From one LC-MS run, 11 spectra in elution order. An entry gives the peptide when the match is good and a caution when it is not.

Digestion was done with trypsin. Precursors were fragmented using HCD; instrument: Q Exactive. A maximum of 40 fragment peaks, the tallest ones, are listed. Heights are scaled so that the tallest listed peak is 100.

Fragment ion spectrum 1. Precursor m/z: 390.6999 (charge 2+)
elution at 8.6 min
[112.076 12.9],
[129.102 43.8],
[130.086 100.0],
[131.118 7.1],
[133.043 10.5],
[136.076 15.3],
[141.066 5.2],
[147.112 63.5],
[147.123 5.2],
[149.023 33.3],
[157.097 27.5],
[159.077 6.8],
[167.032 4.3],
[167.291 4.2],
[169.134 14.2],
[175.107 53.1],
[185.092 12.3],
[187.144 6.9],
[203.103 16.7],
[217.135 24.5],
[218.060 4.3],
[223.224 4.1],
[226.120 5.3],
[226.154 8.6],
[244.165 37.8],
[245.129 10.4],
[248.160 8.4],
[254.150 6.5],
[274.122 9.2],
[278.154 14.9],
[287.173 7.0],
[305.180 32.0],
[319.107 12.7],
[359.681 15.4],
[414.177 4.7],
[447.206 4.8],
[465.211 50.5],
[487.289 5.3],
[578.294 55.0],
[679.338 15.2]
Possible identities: {"TTLC(+57.02)GTK": "very high"}
Explained peaks:
[112.076 12.9] ?,
[129.102 43.8] y1-H2O,
[130.086 100.0] y1-NH3,
[131.118 7.1] ?,
[133.043 10.5] imm(C(cam)),
[136.076 15.3] ?,
[141.066 5.2] internal GT-H2O,
[147.112 63.5] y1,
[147.123 5.2] ?,
[149.023 33.3] ?,
[157.097 27.5] ?,
[159.077 6.8] internal GT,
[167.032 4.3] ?,
[167.291 4.2] ?,
[169.134 14.2] ?,
[175.107 53.1] a2,
[185.092 12.3] b2-H2O,
[187.144 6.9] ?,
[203.103 16.7] b2,
[217.135 24.5] ?,
[218.060 4.3] internal C(+57.02)G,
[223.224 4.1] ?,
[226.120 5.3] ?,
[226.154 8.6] ?,
[244.165 37.8] ?,
[245.129 10.4] ?,
[248.160 8.4] y2,
[254.150 6.5] ?,
[274.122 9.2] internal LC(+57.02),
[278.154 14.9] ?,
[287.173 7.0] y3-H2O,
[305.180 32.0] y3,
[319.107 12.7] internal C(+57.02)GT,
[359.681 15.4] ?,
[414.177 4.7] ?,
[447.206 4.8] ?,
[465.211 50.5] y4,
[487.289 5.3] ?,
[578.294 55.0] y5,
[679.338 15.2] y6

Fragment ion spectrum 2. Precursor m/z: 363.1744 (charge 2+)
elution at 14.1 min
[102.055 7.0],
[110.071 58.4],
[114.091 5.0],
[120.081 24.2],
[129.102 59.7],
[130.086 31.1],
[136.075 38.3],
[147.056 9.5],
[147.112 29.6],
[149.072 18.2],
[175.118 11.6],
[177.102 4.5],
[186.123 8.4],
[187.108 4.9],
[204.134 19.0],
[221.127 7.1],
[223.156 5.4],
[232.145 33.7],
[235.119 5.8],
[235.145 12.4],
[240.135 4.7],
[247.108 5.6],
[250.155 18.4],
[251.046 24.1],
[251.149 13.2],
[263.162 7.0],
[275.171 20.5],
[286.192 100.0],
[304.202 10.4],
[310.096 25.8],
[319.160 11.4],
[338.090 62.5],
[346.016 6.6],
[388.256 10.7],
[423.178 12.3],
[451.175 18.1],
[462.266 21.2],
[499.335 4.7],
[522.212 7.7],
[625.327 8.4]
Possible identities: {"TYDAAGK": "low"}
Explained peaks:
[102.055 7.0] ?,
[110.071 58.4] ?,
[114.091 5.0] ?,
[120.081 24.2] ?,
[129.102 59.7] y1-H2O,
[130.086 31.1] y1-NH3,
[136.075 38.3] imm(Y),
[147.056 9.5] ?,
[147.112 29.6] y1,
[149.072 18.2] ?,
[175.118 11.6] ?,
[177.102 4.5] ?,
[186.123 8.4] y2-H2O,
[187.108 4.9] y2-NH3,
[204.134 19.0] y2,
[221.127 7.1] ?,
[223.156 5.4] ?,
[232.145 33.7] ?,
[235.119 5.8] ?,
[235.145 12.4] ?,
[240.135 4.7] ?,
[247.108 5.6] b2-H2O,
[250.155 18.4] ?,
[251.046 24.1] ?,
[251.149 13.2] ?,
[263.162 7.0] ?,
[275.171 20.5] y3,
[286.192 100.0] ?,
[304.202 10.4] ?,
[310.096 25.8] ?,
[319.160 11.4] ?,
[338.090 62.5] ?,
[346.016 6.6] ?,
[388.256 10.7] ?,
[423.178 12.3] ?,
[451.175 18.1] ?,
[462.266 21.2] ?,
[499.335 4.7] ?,
[522.212 7.7] b5,
[625.327 8.4] ?

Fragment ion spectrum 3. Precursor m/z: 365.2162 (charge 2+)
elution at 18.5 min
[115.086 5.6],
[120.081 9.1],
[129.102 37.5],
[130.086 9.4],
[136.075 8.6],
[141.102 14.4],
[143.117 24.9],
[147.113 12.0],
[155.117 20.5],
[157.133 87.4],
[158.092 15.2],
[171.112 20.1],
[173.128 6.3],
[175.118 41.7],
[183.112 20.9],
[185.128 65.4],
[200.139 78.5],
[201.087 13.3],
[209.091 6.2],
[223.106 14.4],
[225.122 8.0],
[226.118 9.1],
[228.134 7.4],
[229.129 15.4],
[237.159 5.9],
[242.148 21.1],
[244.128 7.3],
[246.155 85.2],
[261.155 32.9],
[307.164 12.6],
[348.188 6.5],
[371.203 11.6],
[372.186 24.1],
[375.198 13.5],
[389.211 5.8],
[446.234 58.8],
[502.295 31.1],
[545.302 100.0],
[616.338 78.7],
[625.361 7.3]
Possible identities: {"IAVAEAR": "high"}
Explained peaks:
[115.086 5.6] ?,
[120.081 9.1] ?,
[129.102 37.5] ?,
[130.086 9.4] ?,
[136.075 8.6] ?,
[141.102 14.4] ?,
[143.117 24.9] internal AV-CO,
[147.113 12.0] ?,
[155.117 20.5] ?,
[157.133 87.4] a2,
[158.092 15.2] y1-NH3,
[171.112 20.1] internal AV,
[173.128 6.3] ?,
[175.118 41.7] y1,
[183.112 20.9] ?,
[185.128 65.4] b2,
[200.139 78.5] ?,
[201.087 13.3] internal AE,
[209.091 6.2] ?,
[223.106 14.4] ?,
[225.122 8.0] ?,
[226.118 9.1] ?,
[228.134 7.4] ?,
[229.129 15.4] y2-NH3,
[237.159 5.9] ?,
[242.148 21.1] internal AVA,
[244.128 7.3] ?,
[246.155 85.2] y2,
[261.155 32.9] ?,
[307.164 12.6] ?,
[348.188 6.5] ?,
[371.203 11.6] ?,
[372.186 24.1] ?,
[375.198 13.5] y3,
[389.211 5.8] ?,
[446.234 58.8] y4,
[502.295 31.1] ?,
[545.302 100.0] y5,
[616.338 78.7] y6,
[625.361 7.3] ?

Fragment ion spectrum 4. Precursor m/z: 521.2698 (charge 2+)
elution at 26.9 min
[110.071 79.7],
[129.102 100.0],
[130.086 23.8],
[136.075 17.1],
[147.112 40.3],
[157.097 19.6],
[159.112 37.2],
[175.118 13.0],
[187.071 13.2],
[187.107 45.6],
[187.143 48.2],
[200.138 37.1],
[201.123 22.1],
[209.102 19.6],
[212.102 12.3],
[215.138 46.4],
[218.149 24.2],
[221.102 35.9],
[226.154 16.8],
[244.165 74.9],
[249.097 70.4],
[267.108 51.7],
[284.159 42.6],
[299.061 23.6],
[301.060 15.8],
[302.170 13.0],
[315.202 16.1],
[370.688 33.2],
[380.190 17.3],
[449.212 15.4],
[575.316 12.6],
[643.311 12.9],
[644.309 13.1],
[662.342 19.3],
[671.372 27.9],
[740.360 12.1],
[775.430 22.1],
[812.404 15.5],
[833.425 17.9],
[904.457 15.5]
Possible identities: {"EHLSPYAPK": "high"}
Explained peaks:
[110.071 79.7] imm(H),
[129.102 100.0] y1-H2O,
[130.086 23.8] y1-NH3,
[136.075 17.1] imm(Y),
[147.112 40.3] y1,
[157.097 19.6] ?,
[159.112 37.2] ?,
[175.118 13.0] ?,
[187.071 13.2] ?,
[187.107 45.6] ?,
[187.143 48.2] ?,
[200.138 37.1] ?,
[201.123 22.1] ?,
[209.102 19.6] ?,
[212.102 12.3] ?,
[215.138 46.4] ?,
[218.149 24.2] ?,
[221.102 35.9] ?,
[226.154 16.8] y2-H2O,
[244.165 74.9] y2,
[249.097 70.4] b2-H2O,
[267.108 51.7] b2,
[284.159 42.6] ?,
[299.061 23.6] ?,
[301.060 15.8] ?,
[302.170 13.0] ?,
[315.202 16.1] y3,
[370.688 33.2] ?,
[380.190 17.3] b3,
[449.212 15.4] b4-H2O,
[575.316 12.6] y5,
[643.311 12.9] ?,
[644.309 13.1] ?,
[662.342 19.3] y6,
[671.372 27.9] ?,
[740.360 12.1] ?,
[775.430 22.1] y7,
[812.404 15.5] ?,
[833.425 17.9] ?,
[904.457 15.5] ?

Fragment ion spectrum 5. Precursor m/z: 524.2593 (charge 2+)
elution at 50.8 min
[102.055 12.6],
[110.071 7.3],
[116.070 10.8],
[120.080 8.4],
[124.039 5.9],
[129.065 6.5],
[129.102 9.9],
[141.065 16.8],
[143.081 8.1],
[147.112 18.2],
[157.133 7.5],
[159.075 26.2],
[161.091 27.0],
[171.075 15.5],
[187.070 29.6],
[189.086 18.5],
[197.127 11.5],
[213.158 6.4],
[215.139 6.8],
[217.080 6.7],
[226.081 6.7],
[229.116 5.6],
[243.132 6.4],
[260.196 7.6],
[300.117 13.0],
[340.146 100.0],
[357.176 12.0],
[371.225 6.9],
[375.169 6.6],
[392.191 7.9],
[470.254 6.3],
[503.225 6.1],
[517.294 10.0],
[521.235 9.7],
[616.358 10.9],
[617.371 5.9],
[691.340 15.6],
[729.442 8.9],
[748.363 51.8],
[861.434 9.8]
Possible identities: {"EINVAENMK": "moderate"}
Explained peaks:
[102.055 12.6] a1,
[110.071 7.3] ?,
[116.070 10.8] ?,
[120.080 8.4] ?,
[124.039 5.9] ?,
[129.065 6.5] ?,
[129.102 9.9] y1-H2O,
[141.065 16.8] ?,
[143.081 8.1] ?,
[147.112 18.2] y1,
[157.133 7.5] ?,
[159.075 26.2] ?,
[161.091 27.0] ?,
[171.075 15.5] ?,
[187.070 29.6] ?,
[189.086 18.5] ?,
[197.127 11.5] ?,
[213.158 6.4] ?,
[215.139 6.8] a2,
[217.080 6.7] ?,
[226.081 6.7] ?,
[229.116 5.6] ?,
[243.132 6.4] b2,
[260.196 7.6] ?,
[300.117 13.0] ?,
[340.146 100.0] b3-NH3,
[357.176 12.0] b3,
[371.225 6.9] ?,
[375.169 6.6] y3-NH3,
[392.191 7.9] y3,
[470.254 6.3] ?,
[503.225 6.1] y4-H2O,
[517.294 10.0] ?,
[521.235 9.7] y4,
[616.358 10.9] ?,
[617.371 5.9] ?,
[691.340 15.6] y6,
[729.442 8.9] ?,
[748.363 51.8] ?,
[861.434 9.8] ?

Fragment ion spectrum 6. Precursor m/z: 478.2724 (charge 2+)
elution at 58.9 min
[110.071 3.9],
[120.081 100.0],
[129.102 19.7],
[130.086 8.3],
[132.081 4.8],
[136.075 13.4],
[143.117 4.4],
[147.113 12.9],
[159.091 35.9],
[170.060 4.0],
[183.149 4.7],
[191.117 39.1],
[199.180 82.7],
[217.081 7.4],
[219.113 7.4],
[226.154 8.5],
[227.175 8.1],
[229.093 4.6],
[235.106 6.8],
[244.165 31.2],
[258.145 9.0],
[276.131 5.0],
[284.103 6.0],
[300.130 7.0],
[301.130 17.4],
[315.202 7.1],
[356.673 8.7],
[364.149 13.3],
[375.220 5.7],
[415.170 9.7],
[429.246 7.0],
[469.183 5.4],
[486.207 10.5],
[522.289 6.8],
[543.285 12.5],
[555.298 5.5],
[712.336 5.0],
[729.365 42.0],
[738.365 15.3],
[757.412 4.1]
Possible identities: {"LIWNNAPK": "very high"}
Explained peaks:
[110.071 3.9] ?,
[120.081 100.0] ?,
[129.102 19.7] y1-H2O,
[130.086 8.3] y1-NH3,
[132.081 4.8] ?,
[136.075 13.4] ?,
[143.117 4.4] ?,
[147.113 12.9] y1,
[159.091 35.9] imm(W),
[170.060 4.0] ?,
[183.149 4.7] ?,
[191.117 39.1] ?,
[199.180 82.7] a2,
[217.081 7.4] ?,
[219.113 7.4] ?,
[226.154 8.5] y2-H2O,
[227.175 8.1] b2,
[229.093 4.6] internal NN,
[235.106 6.8] ?,
[244.165 31.2] y2,
[258.145 9.0] ?,
[276.131 5.0] ?,
[284.103 6.0] ?,
[300.130 7.0] internal NNA,
[301.130 17.4] internal WN,
[315.202 7.1] y3,
[356.673 8.7] y6-NH3^2+,
[364.149 13.3] ?,
[375.220 5.7] ?,
[415.170 9.7] internal WNN,
[429.246 7.0] y4,
[469.183 5.4] ?,
[486.207 10.5] internal WNNA,
[522.289 6.8] ?,
[543.285 12.5] y5,
[555.298 5.5] ?,
[712.336 5.0] y6-NH3,
[729.365 42.0] y6,
[738.365 15.3] ?,
[757.412 4.1] ?

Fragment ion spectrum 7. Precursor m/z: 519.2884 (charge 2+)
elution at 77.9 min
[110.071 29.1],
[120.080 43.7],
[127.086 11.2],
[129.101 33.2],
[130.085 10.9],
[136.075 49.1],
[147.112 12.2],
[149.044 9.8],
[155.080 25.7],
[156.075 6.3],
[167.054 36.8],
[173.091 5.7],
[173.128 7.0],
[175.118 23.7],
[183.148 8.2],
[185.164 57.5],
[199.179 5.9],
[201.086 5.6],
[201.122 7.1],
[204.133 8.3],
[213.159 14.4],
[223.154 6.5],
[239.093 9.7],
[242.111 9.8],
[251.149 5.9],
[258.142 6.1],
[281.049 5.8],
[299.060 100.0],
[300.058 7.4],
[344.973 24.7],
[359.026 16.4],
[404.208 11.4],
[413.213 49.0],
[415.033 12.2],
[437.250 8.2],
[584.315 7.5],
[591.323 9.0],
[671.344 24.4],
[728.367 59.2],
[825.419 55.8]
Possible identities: {"VLPGSFYVR": "high"}
Explained peaks:
[110.071 29.1] ?,
[120.080 43.7] imm(F),
[127.086 11.2] internal PG-CO,
[129.101 33.2] ?,
[130.085 10.9] ?,
[136.075 49.1] imm(Y),
[147.112 12.2] ?,
[149.044 9.8] ?,
[155.080 25.7] internal PG,
[156.075 6.3] ?,
[167.054 36.8] ?,
[173.091 5.7] ?,
[173.128 7.0] ?,
[175.118 23.7] y1,
[183.148 8.2] ?,
[185.164 57.5] a2,
[199.179 5.9] ?,
[201.086 5.6] ?,
[201.122 7.1] ?,
[204.133 8.3] ?,
[213.159 14.4] b2,
[223.154 6.5] ?,
[239.093 9.7] ?,
[242.111 9.8] internal PGS,
[251.149 5.9] ?,
[258.142 6.1] ?,
[281.049 5.8] ?,
[299.060 100.0] ?,
[300.058 7.4] ?,
[344.973 24.7] ?,
[359.026 16.4] ?,
[404.208 11.4] y7-H2O^2+,
[413.213 49.0] y7^2+,
[415.033 12.2] ?,
[437.250 8.2] y3,
[584.315 7.5] y4,
[591.323 9.0] ?,
[671.344 24.4] y5,
[728.367 59.2] y6,
[825.419 55.8] y7

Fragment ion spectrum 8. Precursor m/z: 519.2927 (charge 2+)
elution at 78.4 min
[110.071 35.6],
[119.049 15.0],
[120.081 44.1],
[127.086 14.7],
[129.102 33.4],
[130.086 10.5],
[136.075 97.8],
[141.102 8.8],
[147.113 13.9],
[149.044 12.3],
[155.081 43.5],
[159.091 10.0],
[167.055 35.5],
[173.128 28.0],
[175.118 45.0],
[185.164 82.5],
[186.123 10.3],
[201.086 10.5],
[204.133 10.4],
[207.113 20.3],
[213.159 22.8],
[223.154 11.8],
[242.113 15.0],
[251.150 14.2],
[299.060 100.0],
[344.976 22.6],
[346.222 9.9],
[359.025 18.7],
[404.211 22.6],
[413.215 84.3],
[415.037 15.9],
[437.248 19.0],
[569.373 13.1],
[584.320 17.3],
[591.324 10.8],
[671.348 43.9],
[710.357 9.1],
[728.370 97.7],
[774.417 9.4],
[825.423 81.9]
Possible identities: {"VLPGSFYVR": "high"}
Explained peaks:
[110.071 35.6] ?,
[119.049 15.0] ?,
[120.081 44.1] imm(F),
[127.086 14.7] internal PG-CO,
[129.102 33.4] ?,
[130.086 10.5] ?,
[136.075 97.8] imm(Y),
[141.102 8.8] ?,
[147.113 13.9] ?,
[149.044 12.3] ?,
[155.081 43.5] internal PG,
[159.091 10.0] ?,
[167.055 35.5] ?,
[173.128 28.0] ?,
[175.118 45.0] y1,
[185.164 82.5] a2,
[186.123 10.3] ?,
[201.086 10.5] ?,
[204.133 10.4] ?,
[207.113 20.3] ?,
[213.159 22.8] b2,
[223.154 11.8] ?,
[242.113 15.0] internal PGS,
[251.150 14.2] ?,
[299.060 100.0] ?,
[344.976 22.6] ?,
[346.222 9.9] ?,
[359.025 18.7] ?,
[404.211 22.6] y7-H2O^2+,
[413.215 84.3] y7^2+,
[415.037 15.9] ?,
[437.248 19.0] y3,
[569.373 13.1] ?,
[584.320 17.3] y4,
[591.324 10.8] ?,
[671.348 43.9] y5,
[710.357 9.1] y6-H2O,
[728.370 97.7] y6,
[774.417 9.4] ?,
[825.423 81.9] y7

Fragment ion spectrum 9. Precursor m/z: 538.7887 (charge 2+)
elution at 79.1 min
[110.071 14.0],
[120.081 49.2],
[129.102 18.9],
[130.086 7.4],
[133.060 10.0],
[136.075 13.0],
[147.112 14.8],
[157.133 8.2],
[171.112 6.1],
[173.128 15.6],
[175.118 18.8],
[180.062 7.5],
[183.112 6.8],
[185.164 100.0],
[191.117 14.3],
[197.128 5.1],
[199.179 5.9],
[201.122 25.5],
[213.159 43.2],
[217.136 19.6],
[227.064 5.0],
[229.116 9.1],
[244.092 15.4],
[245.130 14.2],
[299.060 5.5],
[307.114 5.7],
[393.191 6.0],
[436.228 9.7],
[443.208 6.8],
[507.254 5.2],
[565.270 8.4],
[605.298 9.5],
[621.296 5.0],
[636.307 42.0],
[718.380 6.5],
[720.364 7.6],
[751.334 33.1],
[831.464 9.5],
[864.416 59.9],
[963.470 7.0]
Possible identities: {"IVLDAENFR": "very high"}
Explained peaks:
[110.071 14.0] ?,
[120.081 49.2] imm(F),
[129.102 18.9] ?,
[130.086 7.4] ?,
[133.060 10.0] ?,
[136.075 13.0] ?,
[147.112 14.8] ?,
[157.133 8.2] ?,
[171.112 6.1] ?,
[173.128 15.6] ?,
[175.118 18.8] y1,
[180.062 7.5] ?,
[183.112 6.8] ?,
[185.164 100.0] a2,
[191.117 14.3] ?,
[197.128 5.1] ?,
[199.179 5.9] ?,
[201.122 25.5] internal LD-CO,
[213.159 43.2] b2,
[217.136 19.6] ?,
[227.064 5.0] ?,
[229.116 9.1] internal LD,
[244.092 15.4] internal EN,
[245.130 14.2] ?,
[299.060 5.5] ?,
[307.114 5.7] ?,
[393.191 6.0] ?,
[436.228 9.7] y3,
[443.208 6.8] ?,
[507.254 5.2] ?,
[565.270 8.4] y4,
[605.298 9.5] ?,
[621.296 5.0] ?,
[636.307 42.0] y5,
[718.380 6.5] ?,
[720.364 7.6] ?,
[751.334 33.1] y6,
[831.464 9.5] ?,
[864.416 59.9] y7,
[963.470 7.0] ?

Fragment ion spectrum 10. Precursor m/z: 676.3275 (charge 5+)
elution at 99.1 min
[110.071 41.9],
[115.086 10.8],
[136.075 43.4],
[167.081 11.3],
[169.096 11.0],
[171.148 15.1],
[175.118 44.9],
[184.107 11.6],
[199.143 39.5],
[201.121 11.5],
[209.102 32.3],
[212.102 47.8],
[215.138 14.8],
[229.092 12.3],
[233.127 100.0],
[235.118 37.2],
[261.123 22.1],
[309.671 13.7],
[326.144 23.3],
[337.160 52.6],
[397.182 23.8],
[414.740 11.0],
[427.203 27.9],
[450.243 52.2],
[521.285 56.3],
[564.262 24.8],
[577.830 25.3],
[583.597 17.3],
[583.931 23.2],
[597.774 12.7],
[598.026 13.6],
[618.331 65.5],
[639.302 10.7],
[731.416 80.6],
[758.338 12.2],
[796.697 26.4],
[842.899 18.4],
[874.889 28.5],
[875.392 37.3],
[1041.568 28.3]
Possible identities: {"AHQLPALPYPNNALEPHIDETTM(+15.99)MIHHDR": "low", "AHQLPALPYPNNALEPHIDETTMM(+15.99)IHHDR": "low"}
Explained peaks, taking the likeliest candidate:
[110.071 41.9] imm(H),
[115.086 10.8] ?,
[136.075 43.4] imm(Y),
[167.081 11.3] ?,
[169.096 11.0] internal PA,
[171.148 15.1] ?,
[175.118 44.9] y1,
[184.107 11.6] internal PN-CO,
[199.143 39.5] ?,
[201.121 11.5] ?,
[209.102 32.3] b2,
[212.102 47.8] internal PN,
[215.138 14.8] ?,
[229.092 12.3] internal NN,
[233.127 100.0] internal PY-CO,
[235.118 37.2] internal PH,
[261.123 22.1] internal PY,
[309.671 13.7] b6^2+,
[326.144 23.3] internal PNN,
[337.160 52.6] b3,
[397.182 23.8] internal PNNA,
[414.740 11.0] b8^2+,
[427.203 27.9] y3,
[450.243 52.2] b4,
[521.285 56.3] ?,
[564.262 24.8] y4,
[577.830 25.3] ?,
[583.597 17.3] y14^3+,
[583.931 23.2] y14^3+ isotope,
[597.774 12.7] ?,
[598.026 13.6] ?,
[618.331 65.5] b6,
[639.302 10.7] internal PNNALE,
[731.416 80.6] b7,
[758.338 12.2] ?,
[796.697 26.4] ?,
[842.899 18.4] ?,
[874.889 28.5] y14^2+,
[875.392 37.3] y14^2+ isotope,
[1041.568 28.3] ?

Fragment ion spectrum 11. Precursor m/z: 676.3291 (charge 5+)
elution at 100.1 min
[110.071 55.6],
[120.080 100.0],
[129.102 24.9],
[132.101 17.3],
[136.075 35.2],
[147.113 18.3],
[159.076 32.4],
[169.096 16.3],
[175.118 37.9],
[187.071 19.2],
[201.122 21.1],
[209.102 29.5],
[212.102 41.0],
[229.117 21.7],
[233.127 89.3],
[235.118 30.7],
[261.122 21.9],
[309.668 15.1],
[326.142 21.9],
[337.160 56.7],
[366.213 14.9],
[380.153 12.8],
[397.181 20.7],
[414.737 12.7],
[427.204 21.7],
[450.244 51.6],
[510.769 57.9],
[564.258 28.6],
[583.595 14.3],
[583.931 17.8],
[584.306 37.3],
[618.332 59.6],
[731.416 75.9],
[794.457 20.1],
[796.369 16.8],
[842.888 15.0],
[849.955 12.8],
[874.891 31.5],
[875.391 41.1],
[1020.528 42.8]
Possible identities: {"AHQLPALPYPNNALEPHIDETTM(+15.99)MIHHDR": "low", "AHQLPALPYPNNALEPHIDETTMM(+15.99)IHHDR": "low"}
Explained peaks, taking the likeliest candidate:
[110.071 55.6] imm(H),
[120.080 100.0] ?,
[129.102 24.9] ?,
[132.101 17.3] ?,
[136.075 35.2] imm(Y),
[147.113 18.3] ?,
[159.076 32.4] ?,
[169.096 16.3] internal PA,
[175.118 37.9] y1,
[187.071 19.2] ?,
[201.122 21.1] internal ID-CO,
[209.102 29.5] b2,
[212.102 41.0] internal PN,
[229.117 21.7] internal ID,
[233.127 89.3] internal PY-CO,
[235.118 30.7] internal PH,
[261.122 21.9] internal PY,
[309.668 15.1] b6^2+,
[326.142 21.9] internal PNN,
[337.160 56.7] b3,
[366.213 14.9] b7^2+,
[380.153 12.8] ?,
[397.181 20.7] internal PNNA,
[414.737 12.7] b8^2+,
[427.204 21.7] y3,
[450.244 51.6] b4,
[510.769 57.9] ?,
[564.258 28.6] y4,
[583.595 14.3] y14^3+,
[583.931 17.8] y14^3+ isotope,
[584.306 37.3] ?,
[618.332 59.6] b6,
[731.416 75.9] b7,
[794.457 20.1] ?,
[796.369 16.8] y20^3+,
[842.888 15.0] y14-CH4SO^2+,
[849.955 12.8] ?,
[874.891 31.5] y14^2+,
[875.391 41.1] y14^2+ isotope,
[1020.528 42.8] ?